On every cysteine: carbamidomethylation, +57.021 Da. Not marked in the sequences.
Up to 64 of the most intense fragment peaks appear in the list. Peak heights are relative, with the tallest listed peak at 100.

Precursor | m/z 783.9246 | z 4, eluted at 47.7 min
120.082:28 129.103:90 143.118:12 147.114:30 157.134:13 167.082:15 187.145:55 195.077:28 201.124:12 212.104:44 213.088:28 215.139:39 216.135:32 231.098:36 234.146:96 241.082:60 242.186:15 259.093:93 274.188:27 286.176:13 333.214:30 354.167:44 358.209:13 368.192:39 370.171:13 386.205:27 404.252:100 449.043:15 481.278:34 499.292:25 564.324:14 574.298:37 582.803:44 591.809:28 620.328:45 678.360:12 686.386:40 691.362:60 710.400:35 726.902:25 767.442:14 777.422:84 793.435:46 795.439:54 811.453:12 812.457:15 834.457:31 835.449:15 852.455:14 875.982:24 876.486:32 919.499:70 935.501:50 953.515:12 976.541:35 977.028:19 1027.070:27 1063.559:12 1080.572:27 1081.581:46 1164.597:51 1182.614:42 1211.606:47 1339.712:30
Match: EELPRAVGTQTLSGAGLLKMFNKATDAVSK
Confidence in the match: confident, 99%
Alternatives: none
Modifications: none
Theoretical neutral mass: 3131.6649 Da
From protein: Sorting nexin-1 (SNX1, Q13596)
Location: 268-297
Precursor neutral mass: 3131.669 Da
Order taken from the database: L3-V7, G14-L17, F21-K23, T25-D26
Marked peaks:
* 120.082 = imm. F
* 129.103 = y1-H2O
* 147.114 = y1
* 187.145 = int(TL-CO)
* 201.124 = int(LS)
* 215.139 = int(TL)
* 216.135 = y2-H2O
* 231.098 = a2
* 234.146 = y2
* 241.082 = b2-H2O
* 242.186 = int(LK)
* 259.093 = b2
* 333.214 = y3
* 354.167 = b3-H2O
* 386.205 = int(VGTQ)
* 404.252 = y4
* 582.803 = b11-H2O^2
* 591.809 = b11^2
* 620.328 = y6
* 678.360 = b6-H2O
* 691.362 = y7
* 726.902 = y13^2
* 767.442 = a7
* 777.422 = b7-H2O
* 795.439 = b7
* 834.457 = b8-H2O
* 852.455 = b8
* 875.982 = y17^2
* 876.486 = y17^2+i
* 919.499 = y18^2
* 935.501 = b9-H2O
* 953.515 = b9
* 1027.070 = b20^2
* 1063.559 = b10-H2O
* 1080.572 = y10
* 1081.581 = b10
* 1164.597 = b11-H2O
* 1182.614 = b11
* 1211.606 = y11
* 1339.712 = y12

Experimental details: The sample was prepared from Homo sapiens. Proteins were proteolysed with trypsin. The spectra were recorded with HCD fragmentation.